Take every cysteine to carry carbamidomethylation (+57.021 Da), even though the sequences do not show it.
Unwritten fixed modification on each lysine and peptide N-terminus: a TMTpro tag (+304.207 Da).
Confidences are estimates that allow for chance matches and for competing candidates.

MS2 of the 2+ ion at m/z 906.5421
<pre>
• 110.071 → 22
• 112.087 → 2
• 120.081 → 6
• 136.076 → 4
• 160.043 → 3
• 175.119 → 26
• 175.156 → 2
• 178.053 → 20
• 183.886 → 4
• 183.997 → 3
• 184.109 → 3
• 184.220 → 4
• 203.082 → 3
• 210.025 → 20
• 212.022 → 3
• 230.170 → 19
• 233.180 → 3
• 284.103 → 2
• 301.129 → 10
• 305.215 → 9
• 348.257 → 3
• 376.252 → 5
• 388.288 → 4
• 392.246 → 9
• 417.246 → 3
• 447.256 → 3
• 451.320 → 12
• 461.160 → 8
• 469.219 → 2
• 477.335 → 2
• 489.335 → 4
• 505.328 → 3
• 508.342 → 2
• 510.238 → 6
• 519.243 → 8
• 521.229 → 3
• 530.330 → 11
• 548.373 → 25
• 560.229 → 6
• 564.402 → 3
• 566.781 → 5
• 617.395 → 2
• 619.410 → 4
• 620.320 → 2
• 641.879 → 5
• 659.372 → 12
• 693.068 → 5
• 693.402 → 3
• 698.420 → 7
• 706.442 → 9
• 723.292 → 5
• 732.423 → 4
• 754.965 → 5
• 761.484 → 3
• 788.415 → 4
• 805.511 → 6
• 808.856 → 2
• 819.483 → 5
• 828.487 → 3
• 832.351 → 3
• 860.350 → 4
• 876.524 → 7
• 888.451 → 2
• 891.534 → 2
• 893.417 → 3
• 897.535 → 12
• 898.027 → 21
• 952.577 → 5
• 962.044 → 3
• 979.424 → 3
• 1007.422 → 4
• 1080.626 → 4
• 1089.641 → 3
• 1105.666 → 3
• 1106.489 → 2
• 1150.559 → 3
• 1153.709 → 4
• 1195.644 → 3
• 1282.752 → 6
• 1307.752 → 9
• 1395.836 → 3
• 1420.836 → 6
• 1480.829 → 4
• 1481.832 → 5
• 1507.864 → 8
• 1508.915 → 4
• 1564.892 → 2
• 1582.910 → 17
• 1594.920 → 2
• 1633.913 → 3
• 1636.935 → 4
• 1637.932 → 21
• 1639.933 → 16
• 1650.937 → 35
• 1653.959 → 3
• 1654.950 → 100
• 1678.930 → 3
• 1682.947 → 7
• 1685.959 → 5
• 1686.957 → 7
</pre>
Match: SISKEEILER, 0.99
Mods: only the fixed ones; Precursor mass error: +2.6 ppm; Share of listed intensity explained: 23%; Bond coverage: 8 of 9; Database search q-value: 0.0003; Species: Mus musculus; Order not fixed by the main ion series: S3-K4
Fragment ions:
175.119: y1 +R
417.246: y3 +LE
530.330: y4 +I
659.372: y5 +E
788.415: y6 +E
1307.752: y8 +SK
1420.836: y9 +I
392.246: b1 +S
505.328: b2 +I
1153.709: b5 +SKE
1282.752: b6 +E
641.879: b6++
1395.836: b7 +I
698.420: b7++
1508.915: b8 +L
754.965: b8++
819.483: b9++ +E
477.335: a2
897.535: parent-H2O++
898.027: parent-NH3++
112.087: imm. R-NH3
305.215: intact tag

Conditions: The study's record names Acyrthosiphon pisum and Mus musculus. Proteolysis: trypsin. The technique used to fragment the peptides was HCD.